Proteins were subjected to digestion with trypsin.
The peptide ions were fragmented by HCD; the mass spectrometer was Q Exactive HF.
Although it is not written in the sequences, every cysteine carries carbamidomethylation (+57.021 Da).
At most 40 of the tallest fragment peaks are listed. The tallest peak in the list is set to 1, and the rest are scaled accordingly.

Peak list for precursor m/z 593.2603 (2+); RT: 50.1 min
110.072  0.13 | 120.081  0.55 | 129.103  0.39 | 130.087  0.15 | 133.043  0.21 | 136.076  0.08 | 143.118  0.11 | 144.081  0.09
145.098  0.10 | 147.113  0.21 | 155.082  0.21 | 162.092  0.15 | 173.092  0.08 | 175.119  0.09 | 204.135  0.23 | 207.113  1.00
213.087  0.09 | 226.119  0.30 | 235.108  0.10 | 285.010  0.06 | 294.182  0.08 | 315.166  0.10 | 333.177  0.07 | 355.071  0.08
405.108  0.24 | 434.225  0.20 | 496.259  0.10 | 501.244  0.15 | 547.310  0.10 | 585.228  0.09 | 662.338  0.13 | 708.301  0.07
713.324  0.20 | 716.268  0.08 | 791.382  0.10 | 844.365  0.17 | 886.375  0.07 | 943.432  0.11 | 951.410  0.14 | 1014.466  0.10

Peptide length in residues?
The peptide is 10 residues long.

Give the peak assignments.
147.113: y1; 204.135: y2; 333.177: y3; 434.225: y4; 547.310: y5; 662.338: y6; 791.382: y7; 951.410: y8; 235.108: b2; 129.103: y1-H2O; 130.087: y1-NH3; 315.166: y3-H2O; 207.113: a2; 405.108: int CED; 120.081: imm. F; 133.043: imm. C(cam)

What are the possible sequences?
#1 SFCEDLTEGK, probability 0.99

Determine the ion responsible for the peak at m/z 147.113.
Identity of m/z 147.113: y1 - the last residue (K), charge 1+.

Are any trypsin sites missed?
There are none.

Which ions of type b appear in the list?
b2.